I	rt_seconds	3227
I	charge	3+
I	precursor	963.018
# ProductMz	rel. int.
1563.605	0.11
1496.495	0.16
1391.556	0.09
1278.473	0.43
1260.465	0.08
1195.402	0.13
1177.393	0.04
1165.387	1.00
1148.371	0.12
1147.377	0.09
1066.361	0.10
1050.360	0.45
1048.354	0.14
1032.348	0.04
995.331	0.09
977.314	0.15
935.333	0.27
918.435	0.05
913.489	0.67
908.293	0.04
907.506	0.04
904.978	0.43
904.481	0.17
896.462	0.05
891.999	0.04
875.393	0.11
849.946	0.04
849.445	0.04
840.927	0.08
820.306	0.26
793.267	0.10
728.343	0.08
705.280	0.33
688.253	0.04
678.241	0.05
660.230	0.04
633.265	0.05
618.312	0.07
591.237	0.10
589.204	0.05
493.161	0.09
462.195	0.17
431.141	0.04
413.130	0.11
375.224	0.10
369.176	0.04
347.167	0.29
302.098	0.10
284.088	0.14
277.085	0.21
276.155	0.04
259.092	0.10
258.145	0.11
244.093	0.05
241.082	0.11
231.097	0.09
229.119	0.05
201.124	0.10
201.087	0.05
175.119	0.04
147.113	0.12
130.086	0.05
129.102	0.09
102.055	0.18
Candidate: M[+15.9949]ESEGGADDSAEEGDLLDDDDNEDRGD (confident)
Elemental formula: C108H163N31O60S
Theoretical neutral mass: 2886.0377 Da
Backbone bonds with an ion: 19 of 26
Protein match: Heterogeneous nuclear ribonucleoproteins C1/C2 (HNRNPC, P07910)
Protein positions: 251-277
Labelled peaks: 347.167 y3 | 462.195 y4 | 591.237 y5 | 705.280 y6 | 820.306 y7 | 935.333 y8 | 1050.360 y9 | 1165.387 y10 | 1278.473 y11 | 1391.556 y12 | 1563.605 y14 | 277.085 b2 | 493.161 b4 | 678.241 b7 | 793.267 b8 | 908.293 b9 | 995.331 b10 | 1066.361 b11 | 1195.402 b12 | 1496.495 b15 | 688.253 y6-NH3 | 1032.348 y9-H2O | 1147.377 y10-H2O | 1148.371 y10-NH3 | 1260.465 y11-H2O | 660.230 b7-H2O | 977.314 b10-H2O | 1048.354 b11-H2O | 1177.393 b12-H2O | 201.087 internal-AE | 201.124 internal-DL-CO | 229.119 internal-DL | 231.097 internal-EE-CO | 241.082 internal-EE-H2O | 244.093 internal-NE | 259.092 internal-EE | 302.098 internal-ADD | 431.141 internal-EEGD | 102.055 imm. E

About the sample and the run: Source species: Homo sapiens. Experimental condition: material: T lymphocyte nuclei; extract: TiO2 phosphopeptide enrichment; silac mix: resting vs IL-2 stimulated 5 min. Fragmentation technique: HCD.